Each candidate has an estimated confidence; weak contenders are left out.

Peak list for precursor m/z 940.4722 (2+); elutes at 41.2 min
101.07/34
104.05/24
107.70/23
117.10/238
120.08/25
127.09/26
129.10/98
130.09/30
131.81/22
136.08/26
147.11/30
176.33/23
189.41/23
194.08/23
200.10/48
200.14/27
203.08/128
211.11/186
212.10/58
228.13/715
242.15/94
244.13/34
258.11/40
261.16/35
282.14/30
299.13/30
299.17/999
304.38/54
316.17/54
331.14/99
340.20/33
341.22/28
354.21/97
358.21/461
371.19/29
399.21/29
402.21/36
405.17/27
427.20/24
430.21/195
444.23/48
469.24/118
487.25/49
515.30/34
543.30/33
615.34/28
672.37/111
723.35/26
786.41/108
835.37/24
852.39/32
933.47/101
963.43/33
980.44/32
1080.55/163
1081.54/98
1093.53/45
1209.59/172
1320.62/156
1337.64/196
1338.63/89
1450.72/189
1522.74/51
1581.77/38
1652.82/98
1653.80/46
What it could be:
1) VQAMIQEFFNGKEPNK - very high, 99%
Modified residues: none | Chemical formula: C84H130N22O25S | Mass error: +0.0 ppm | Matched intensity: 83% | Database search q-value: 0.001 | Neutral mass: 1878.930 Da | Order not fixed by the main ion series: V1-Q2
Ions assigned: Imm-Q = 101.07, Imm-M = 104.05, Imm-F = 120.08, y1-H2O = 129.10, y1-NH3 = 130.09, y1 = 147.11, internal-QA = 200.10, a2 = 200.14, internal-AM = 203.08, b2-NH3 = 211.11, internal-PN = 212.10, b2 = 228.13, internal-IQ = 242.15, y2-NH3 = 244.13, internal-QE = 258.11, y2 = 261.16, b3-NH3 = 282.14, b3 = 299.17, internal-AMI = 316.17, internal-QAM = 331.14, y3-H2O = 340.20, y3 = 358.21, internal-IQE = 371.19, a4 = 402.21, internal-QEF = 405.17, b4 = 430.21, internal-QAMI = 444.23, y4-H2O = 469.24, y4 = 487.25, a5 = 515.30, b5 = 543.30, y5 = 615.34, y6 = 672.37, y7 = 786.41, y8 = 933.47, y9 = 1080.55, y10 = 1209.59, y11-NH3 = 1320.62, y11 = 1337.64, y12 = 1450.72, b13 = 1522.74, y13 = 1581.77, y14 = 1652.82

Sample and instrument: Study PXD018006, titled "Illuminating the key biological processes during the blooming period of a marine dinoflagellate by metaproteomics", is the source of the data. The sample was prepared from Prorocentrum donghaiense. Experimental condition: material: cells (field phytoplankton); setting: coastal sea, dinoflagellate bloom area; extract: tryptic peptides, high-pH reversed-phase fraction. Digestion of the proteins employed trypsin. Measured on Q Exactive HF (HCD).